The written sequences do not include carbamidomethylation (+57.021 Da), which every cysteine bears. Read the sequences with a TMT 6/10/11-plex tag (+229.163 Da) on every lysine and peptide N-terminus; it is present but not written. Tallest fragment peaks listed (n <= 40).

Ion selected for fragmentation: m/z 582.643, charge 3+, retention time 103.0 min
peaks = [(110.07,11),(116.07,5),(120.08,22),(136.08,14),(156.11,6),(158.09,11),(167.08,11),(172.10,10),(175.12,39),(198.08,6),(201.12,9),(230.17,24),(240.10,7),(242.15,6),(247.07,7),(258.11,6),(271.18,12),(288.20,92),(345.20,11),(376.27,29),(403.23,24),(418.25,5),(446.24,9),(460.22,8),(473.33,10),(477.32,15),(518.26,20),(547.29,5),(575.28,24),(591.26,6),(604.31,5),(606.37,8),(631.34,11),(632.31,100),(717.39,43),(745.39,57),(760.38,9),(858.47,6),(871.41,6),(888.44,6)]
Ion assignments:
* 175.12 = y1
* 288.20 = y2
* 403.23 = y3
* 518.26 = y4
* 631.34 = y5
* 760.38 = y6
* 888.44 = y7
* 345.20 = b1
* 446.24 = b2
* 575.28 = b3
* 632.31 = b4
* 745.39 = b5
* 858.47 = b6
* 158.09 = y1-NH3
* 271.18 = y2-NH3
* 871.41 = y7-NH3
* 418.25 = a2
* 547.29 = a3
* 604.31 = a4
* 717.39 = a5
* 240.10 = int(QE-H2O)
* 242.15 = int(IQ)
* 258.11 = int(QE)
* 230.17 = tag ion
Putative IDs: {"DTEGLIQEIN(deam)DLR": "secure"}
Mods: deamidation on N10 | Elemental formula: C71[13C]4H125N18[15N]O28 | Backbone bonds with an ion: 12 of 12 | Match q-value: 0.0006 | From protein: Liprin-beta-1 (PPFIBP1, Q86W92) | Protein's organism: Homo sapiens | Observed mass: 1744.907 Da

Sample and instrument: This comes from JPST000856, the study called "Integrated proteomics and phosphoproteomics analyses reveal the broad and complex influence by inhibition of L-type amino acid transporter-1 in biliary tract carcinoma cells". Source organism: Homo sapiens. Sample details: strain: KKU-213; material: biliary tract cancer cells; extract: whole proteome. Peptides were generated by digestion with trypsin. Recorded on Q Exactive.